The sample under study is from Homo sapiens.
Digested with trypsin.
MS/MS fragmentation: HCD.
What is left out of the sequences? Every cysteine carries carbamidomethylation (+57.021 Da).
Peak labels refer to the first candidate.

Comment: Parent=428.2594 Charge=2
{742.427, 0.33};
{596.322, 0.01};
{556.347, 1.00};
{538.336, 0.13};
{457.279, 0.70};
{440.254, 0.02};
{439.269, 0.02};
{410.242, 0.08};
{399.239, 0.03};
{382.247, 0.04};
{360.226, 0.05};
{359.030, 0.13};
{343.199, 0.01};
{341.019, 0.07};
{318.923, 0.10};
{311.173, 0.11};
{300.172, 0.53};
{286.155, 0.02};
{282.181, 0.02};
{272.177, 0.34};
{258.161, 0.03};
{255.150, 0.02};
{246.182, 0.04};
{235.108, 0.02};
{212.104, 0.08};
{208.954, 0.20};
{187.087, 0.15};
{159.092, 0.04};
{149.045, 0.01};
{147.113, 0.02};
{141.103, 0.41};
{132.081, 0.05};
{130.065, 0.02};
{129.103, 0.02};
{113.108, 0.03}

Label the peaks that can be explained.
147.113 is y1 +K, 246.182 is y2 +V, 360.226 is y3 +N, 457.279 is y4 +P, 556.347 is y5 +V, 742.427 is y6 +W, 300.172 is b2 +IW, 399.239 is b3 +V, 129.103 is y1-H2O, 343.199 is y3-NH3, 439.269 is y4-H2O, 440.254 is y4-NH3, 272.177 is a2, 212.104 is PN internal, 258.161 is WV-CO internal, 286.155 is WV internal, 311.173 is VPN internal, 410.242 is VPNV internal, 159.092 is W immonium

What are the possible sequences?
IWVPNVK
Probability correct: 0.99
Next best: none close